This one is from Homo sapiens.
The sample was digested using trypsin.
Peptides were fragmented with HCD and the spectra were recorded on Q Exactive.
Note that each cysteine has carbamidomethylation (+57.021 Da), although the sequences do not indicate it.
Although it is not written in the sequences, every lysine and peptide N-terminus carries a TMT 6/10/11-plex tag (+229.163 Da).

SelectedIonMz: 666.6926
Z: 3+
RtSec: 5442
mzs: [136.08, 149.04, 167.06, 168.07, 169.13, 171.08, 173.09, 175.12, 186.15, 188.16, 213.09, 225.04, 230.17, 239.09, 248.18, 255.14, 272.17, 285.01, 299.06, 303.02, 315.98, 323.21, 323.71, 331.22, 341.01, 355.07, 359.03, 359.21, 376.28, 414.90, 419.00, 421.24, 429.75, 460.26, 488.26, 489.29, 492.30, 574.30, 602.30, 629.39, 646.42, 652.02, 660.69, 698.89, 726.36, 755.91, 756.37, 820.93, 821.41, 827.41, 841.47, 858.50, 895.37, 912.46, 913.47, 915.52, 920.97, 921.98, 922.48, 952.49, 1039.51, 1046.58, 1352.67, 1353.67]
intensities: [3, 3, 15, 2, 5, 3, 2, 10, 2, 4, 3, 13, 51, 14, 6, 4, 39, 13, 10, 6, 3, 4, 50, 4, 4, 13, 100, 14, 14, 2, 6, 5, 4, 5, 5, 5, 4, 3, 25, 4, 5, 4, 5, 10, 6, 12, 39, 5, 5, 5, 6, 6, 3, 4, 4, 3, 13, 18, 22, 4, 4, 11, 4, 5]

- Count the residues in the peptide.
  Residue count: 15.

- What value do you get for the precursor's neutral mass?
  That works out to 1997.056 Da: (m/z − 1.00728) × 3.

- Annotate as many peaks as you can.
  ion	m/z
y1+ +K	376.28
y3+ +NR	646.42
y3++	323.71
y5+ +PD	858.50
y5++	429.75
y7+ +ST	1046.58
y11++	698.89
y13++ +GG	755.91
b1+ +E	359.21
b2+ +E	488.26
b4+ +GG	602.30
b6+ +PG	756.37
b8+ +PV	952.49
y3-NH3+	629.39
y5-NH3+	841.47
y5-NH3++	421.24
a1+	331.22
a2+	460.26
a4+	574.30
parent-H2O+++	660.69
intact tag	230.17

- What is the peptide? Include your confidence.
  {"EEGGPGPVSTPDNRK": "confident"}

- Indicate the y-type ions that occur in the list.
  y1, y3, y5, y7, y11 and y13.

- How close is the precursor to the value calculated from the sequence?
  The mass error is -1.2 ppm, as the calculated m/z is 666.6934.

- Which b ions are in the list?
  b1, b2, b4, b6 and b8.